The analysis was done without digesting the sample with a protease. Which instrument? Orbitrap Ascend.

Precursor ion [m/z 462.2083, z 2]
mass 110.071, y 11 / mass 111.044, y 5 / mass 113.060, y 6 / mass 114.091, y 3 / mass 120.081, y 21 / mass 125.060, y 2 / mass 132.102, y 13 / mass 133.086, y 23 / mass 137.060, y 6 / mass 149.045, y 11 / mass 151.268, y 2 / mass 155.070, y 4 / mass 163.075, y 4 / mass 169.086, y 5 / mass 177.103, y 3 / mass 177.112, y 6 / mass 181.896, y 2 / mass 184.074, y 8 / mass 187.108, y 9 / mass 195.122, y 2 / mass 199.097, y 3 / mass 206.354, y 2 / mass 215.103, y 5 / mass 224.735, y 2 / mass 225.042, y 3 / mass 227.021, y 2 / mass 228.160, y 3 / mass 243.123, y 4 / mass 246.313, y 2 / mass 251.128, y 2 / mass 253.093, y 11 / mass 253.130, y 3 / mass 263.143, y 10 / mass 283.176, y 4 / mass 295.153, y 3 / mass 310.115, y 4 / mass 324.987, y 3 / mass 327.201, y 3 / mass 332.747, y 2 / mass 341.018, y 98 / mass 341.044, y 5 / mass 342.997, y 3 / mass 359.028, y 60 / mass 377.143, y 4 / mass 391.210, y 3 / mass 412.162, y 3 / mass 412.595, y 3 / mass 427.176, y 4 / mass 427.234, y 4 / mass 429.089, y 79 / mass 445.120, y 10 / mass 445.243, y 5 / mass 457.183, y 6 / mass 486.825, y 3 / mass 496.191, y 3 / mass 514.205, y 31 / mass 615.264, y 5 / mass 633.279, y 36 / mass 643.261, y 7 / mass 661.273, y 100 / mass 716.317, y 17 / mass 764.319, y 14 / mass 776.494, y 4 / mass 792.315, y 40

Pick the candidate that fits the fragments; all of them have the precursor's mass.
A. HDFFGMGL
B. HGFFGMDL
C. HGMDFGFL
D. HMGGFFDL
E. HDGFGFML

E, HDGFGFML. b and y ions matched to peaks: 3 for A, 2 for B, 2 for C, 2 for D and 8 for E.

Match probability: 0.99
Explained peaks: 110.071 [immonium H] | 114.091 [y1-H2O] | 120.081 [immonium F] | 132.102 [y1] | 253.093 [b2] | 263.143 [y2] | 310.115 [b3] | 377.143 [int(DGFG)] | 457.183 [b4] | 496.191 [b5-H2O] | 514.205 [b5] | 633.279 [a6] | 643.261 [b6-H2O] | 661.273 [b6] | 764.319 [a7] | 792.315 [b7]